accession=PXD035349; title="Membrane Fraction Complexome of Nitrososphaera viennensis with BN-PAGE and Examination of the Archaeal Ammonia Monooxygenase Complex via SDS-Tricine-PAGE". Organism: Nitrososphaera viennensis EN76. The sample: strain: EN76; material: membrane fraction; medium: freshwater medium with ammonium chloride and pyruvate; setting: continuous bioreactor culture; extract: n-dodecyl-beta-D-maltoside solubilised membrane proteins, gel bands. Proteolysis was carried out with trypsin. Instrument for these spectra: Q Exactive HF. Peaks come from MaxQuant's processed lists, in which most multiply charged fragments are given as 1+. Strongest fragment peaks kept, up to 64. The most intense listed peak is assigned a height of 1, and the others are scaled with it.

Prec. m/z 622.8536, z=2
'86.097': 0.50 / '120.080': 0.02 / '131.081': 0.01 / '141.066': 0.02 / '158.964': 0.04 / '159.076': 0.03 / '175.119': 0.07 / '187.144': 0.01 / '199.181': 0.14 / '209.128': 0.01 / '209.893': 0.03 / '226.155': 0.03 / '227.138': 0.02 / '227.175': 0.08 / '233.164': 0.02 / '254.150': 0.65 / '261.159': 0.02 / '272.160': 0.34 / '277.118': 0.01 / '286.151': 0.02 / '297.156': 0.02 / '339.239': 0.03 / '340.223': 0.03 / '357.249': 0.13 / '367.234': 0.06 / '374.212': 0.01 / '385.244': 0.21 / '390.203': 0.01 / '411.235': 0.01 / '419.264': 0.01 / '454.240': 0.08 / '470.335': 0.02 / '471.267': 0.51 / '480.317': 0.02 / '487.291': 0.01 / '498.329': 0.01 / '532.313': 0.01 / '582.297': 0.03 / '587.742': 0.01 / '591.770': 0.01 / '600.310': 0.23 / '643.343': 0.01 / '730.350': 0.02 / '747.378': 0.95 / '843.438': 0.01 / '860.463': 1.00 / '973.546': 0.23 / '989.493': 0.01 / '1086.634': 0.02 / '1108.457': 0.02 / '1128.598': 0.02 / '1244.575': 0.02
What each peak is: y1 = 175.119, y3 = 374.212, y4 = 471.267, y5 = 600.310, y6 = 747.378, y7 = 860.463, y8 = 973.546, y9 = 1086.634, b2 = 159.076, b3 = 272.160, b4 = 385.244, b5 = 498.329, y2-NH3 = 286.151, y4-NH3 = 454.240, y5-H2O = 582.297, y6-NH3 = 730.350, y7-NH3 = 843.438, b2-H2O = 141.066, b3-H2O = 254.150, b4-H2O = 367.234, b5-H2O = 480.317, a2 = 131.081, a4 = 357.249, a5 = 470.335, int(LI-CO) = 199.181, int(LI) = 227.175, int(IF-CO) = 233.164, int(IF) = 261.159, int(FE) = 277.118, int(PAQ) = 297.156, int(IFE) = 390.203, imm(L/I) = 86.097, imm(F) = 120.080
Call: GTLIIFEPAQR
Match probability: 99%
Molecular formula: C57H93N15O16
Error: +0.1 ppm
Intensity explained: 94%
Backbone bonds with an ion: 8 of 10
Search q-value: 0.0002
From protein: Uncharacterized transporter (NVIE_023070, A0A060HSV9)
Protein's organism: Nitrososphaera viennensis
Precursor neutral mass: 1243.693 Da
Residues whose order the peaks leave open: G1-T2, A9-Q10